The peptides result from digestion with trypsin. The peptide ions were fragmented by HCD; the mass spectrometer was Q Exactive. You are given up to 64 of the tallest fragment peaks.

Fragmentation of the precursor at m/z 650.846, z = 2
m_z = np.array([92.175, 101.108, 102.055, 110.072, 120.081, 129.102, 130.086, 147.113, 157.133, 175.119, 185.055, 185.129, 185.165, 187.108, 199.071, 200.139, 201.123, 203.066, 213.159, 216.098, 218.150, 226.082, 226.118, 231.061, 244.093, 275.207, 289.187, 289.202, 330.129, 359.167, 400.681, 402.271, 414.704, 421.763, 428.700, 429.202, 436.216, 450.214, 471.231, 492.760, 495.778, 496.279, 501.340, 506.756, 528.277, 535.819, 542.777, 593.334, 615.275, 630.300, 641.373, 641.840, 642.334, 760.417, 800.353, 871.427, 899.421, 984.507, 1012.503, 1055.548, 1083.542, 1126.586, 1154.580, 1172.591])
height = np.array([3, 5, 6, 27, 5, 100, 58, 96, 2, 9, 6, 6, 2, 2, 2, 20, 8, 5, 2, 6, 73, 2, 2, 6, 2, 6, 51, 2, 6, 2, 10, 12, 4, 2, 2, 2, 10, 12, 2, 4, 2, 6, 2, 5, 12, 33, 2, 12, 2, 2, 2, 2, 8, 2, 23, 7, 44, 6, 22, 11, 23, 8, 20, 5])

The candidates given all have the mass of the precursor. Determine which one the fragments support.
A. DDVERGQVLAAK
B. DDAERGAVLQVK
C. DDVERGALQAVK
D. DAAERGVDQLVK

Candidate A.

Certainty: 99%
Fragment annotation: 147.113 is y(1); 218.150 is y(2); 289.187 is y(3); 402.271 is y(4); 501.340 is y(5); 421.763 is y(8)^2; 535.819 is y(10)^2; 593.334 is y(11)^2; 231.061 is b(2); 330.129 is b(3); 615.275 is b(5); 800.353 is b(7); 400.681 is b(7)^2; 899.421 is b(8); 450.214 is b(8)^2; 1012.503 is b(9); 506.756 is b(9)^2; 1083.542 is b(10); 1154.580 is b(11); 129.102 is y(1)-H2O; 130.086 is y(1)-NH3; 200.139 is y(2)-H2O; 201.123 is y(2)-NH3; 203.066 is a(2); 871.427 is a(8); 984.507 is a(9); 1055.548 is a(10); 1126.586 is a(11); 641.840 is p-H2O^2; 642.334 is p-NH3^2; 157.133 is LA-CO internal; 185.129 is LA internal; 185.165 is VL-CO internal; 213.159 is VL internal; 471.231 is ERGQ internal; 101.108 is Imm-K; 102.055 is Imm-E